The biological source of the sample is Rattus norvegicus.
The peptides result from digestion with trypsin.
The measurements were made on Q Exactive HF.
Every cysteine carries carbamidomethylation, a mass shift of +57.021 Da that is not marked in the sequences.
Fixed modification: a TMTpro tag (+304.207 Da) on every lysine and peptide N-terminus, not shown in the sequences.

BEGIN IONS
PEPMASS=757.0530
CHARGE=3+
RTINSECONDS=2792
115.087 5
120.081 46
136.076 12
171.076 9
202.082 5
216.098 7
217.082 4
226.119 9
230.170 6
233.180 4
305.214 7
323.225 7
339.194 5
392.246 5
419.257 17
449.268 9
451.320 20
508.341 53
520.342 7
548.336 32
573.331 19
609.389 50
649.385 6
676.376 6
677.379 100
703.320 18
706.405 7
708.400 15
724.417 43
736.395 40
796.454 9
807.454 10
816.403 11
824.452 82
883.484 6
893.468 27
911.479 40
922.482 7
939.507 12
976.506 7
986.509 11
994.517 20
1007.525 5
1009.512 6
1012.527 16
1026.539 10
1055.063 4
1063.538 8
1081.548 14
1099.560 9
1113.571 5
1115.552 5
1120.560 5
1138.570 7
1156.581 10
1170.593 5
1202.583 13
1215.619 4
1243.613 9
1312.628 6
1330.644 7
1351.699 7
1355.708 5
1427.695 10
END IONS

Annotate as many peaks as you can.
y1 = 451.320 | y2 = 508.341 | y3 = 609.389 | y4 = 724.417 | y6 = 939.507 | y7 = 1026.539 | y8 = 1113.571 | y9 = 1170.593 | b1 = 392.246 | b2 = 449.268 | b3 = 548.336 | b4 = 677.379 | b5 = 824.452 | b6 = 911.479 | b7 = 1012.527 | b8 = 1099.560 | b9 = 1156.581 | b10 = 1243.613 | b11 = 1330.644 | y4-H2O = 706.405 | y5-H2O = 807.454 | y6-NH3 = 922.482 | y7-NH3 = 1009.512 | y12-H2O = 1427.695 | b6-H2O = 893.468 | b7-H2O = 994.517 | b8-H2O = 1081.548 | b9-H2O = 1138.570 | b11-H2O = 1312.628 | a3 = 520.342 | a4 = 649.385 | a5 = 796.454 | a6 = 883.484 | a10 = 1215.619 | int(SN) = 202.082 | int(NT) = 216.098 | int(TD) = 217.082 | immonium F = 120.081 | cleaved tag = 305.214

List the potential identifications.
SGVEFSTSGSSNTDTGK
P(correct): 99%

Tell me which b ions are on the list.
b1, b2, b3, b4, b5, b6, b7, b8, b9, b10 and b11.